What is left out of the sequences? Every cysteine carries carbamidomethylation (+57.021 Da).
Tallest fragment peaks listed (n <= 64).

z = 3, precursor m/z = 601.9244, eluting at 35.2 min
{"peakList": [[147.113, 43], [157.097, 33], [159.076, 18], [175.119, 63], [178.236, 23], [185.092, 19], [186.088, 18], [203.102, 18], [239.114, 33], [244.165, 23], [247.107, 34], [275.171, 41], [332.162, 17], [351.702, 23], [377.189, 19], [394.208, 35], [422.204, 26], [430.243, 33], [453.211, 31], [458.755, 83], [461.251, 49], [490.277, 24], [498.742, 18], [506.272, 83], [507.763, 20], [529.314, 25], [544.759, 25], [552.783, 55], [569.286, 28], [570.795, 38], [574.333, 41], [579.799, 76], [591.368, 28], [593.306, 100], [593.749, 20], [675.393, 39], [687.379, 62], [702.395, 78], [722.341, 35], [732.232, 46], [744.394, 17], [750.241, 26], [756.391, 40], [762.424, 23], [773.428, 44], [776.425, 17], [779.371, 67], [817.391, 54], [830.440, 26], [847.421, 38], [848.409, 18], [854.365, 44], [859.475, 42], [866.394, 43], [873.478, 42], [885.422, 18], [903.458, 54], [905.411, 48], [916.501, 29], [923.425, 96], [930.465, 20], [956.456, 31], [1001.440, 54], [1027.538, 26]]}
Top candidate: THS(+79.97)TSSSIGSGESPFSR [30%] or THSTS(+79.97)SSIGSGESPFSR [25%] or THST(+79.97)SSSIGSGESPFSR [15%] or THSTSS(+79.97)SIGSGESPFSR [10%]
Protein match: Protein NDRG3 (Ndrg3, Q9QYF9); Location: 329-345; Measured neutral mass: 1802.751 Da
What each peak is, taking the likeliest candidate: 175.119 y1 | 239.114 b2 | 332.162 internal SPF | 453.211 y9-H2O^2+ | 506.272 y4 | 593.306 y5 | 722.341 y6 | 750.241 b7-H2O | 779.371 y7 | 866.394 y8 | 905.411 y9-H2O | 923.425 y9

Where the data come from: The sample analysed here came from Mus musculus. Conditions of this sample: strain: C57; material: sensorimotor cortex homogenate; treatment: monomeric alpha-synuclein (control); time: 3 months post-injection; extract: phosphopeptide enrichment (PolyMAC). Enzyme used for proteolysis: trypsin. Data were collected with HCD fragmentation on Orbitrap Fusion Lumos.